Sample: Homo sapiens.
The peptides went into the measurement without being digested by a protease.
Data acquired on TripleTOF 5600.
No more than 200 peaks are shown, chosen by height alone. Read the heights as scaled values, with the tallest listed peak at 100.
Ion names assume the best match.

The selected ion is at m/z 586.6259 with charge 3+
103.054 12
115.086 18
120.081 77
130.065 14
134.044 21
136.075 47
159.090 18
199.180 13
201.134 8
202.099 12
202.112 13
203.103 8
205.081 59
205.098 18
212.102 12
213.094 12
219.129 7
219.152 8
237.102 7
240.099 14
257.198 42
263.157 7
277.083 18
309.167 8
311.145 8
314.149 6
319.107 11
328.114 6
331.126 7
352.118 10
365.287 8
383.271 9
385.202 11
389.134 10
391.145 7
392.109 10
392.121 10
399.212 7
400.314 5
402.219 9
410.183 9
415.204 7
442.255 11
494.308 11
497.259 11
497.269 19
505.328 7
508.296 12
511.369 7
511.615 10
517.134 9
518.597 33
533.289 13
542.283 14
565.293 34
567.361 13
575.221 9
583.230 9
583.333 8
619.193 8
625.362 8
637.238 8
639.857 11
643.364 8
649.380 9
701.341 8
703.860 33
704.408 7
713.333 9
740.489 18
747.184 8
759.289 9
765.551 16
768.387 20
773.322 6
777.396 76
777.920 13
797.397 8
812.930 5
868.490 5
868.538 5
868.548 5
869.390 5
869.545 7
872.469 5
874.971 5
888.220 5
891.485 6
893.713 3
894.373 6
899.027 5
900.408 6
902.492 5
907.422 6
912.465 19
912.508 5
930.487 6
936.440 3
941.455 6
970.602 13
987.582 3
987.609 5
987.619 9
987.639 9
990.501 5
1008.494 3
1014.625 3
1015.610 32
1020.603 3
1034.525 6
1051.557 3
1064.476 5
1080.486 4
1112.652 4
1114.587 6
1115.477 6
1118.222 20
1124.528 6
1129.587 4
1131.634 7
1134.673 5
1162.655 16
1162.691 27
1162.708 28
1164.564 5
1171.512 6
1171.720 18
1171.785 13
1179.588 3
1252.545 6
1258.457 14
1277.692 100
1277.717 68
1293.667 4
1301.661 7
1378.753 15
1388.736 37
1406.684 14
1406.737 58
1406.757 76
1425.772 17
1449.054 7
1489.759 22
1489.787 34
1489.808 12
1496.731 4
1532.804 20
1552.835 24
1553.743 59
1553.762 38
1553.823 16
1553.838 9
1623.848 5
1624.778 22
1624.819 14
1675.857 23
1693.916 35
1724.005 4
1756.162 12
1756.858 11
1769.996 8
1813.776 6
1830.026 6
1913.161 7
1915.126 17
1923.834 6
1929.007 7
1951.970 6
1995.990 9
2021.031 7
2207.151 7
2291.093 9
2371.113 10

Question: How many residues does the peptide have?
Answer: Residue count: 14.

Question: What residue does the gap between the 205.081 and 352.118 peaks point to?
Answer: The spacing comes out at 147.037. That corresponds to methionine (M) with oxidation, residue mass 147.035.

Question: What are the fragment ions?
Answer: imm(F) at 120.081, y_1 at 134.044, a_2 at 199.180, y_2 at 205.081, y_3 at 352.118, b_3 at 383.271, DEM(+15.99) internal at 392.109, b_8 2+ at 508.296, b_4 at 511.369, precursor-CH4SO 3+ at 565.293, b_11 2+ at 703.860, b_6 at 740.489, b_12-H2O 2+ at 768.387, b_12 2+ at 777.396, b_13 2+ at 812.930, b_7 at 868.538, a_8 at 987.609, b_8 at 1015.610, a_9 at 1134.673, b_9 at 1162.691, b_10 at 1277.692, a_11 at 1378.753, b_11-H2O at 1388.736, b_11 at 1406.737, b_12-CH4SO at 1489.787, b_12 at 1553.762, b_13 at 1624.819

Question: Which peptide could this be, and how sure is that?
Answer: ILRKTQQFFDEM(+15.99)AD
Chance of being right: 99%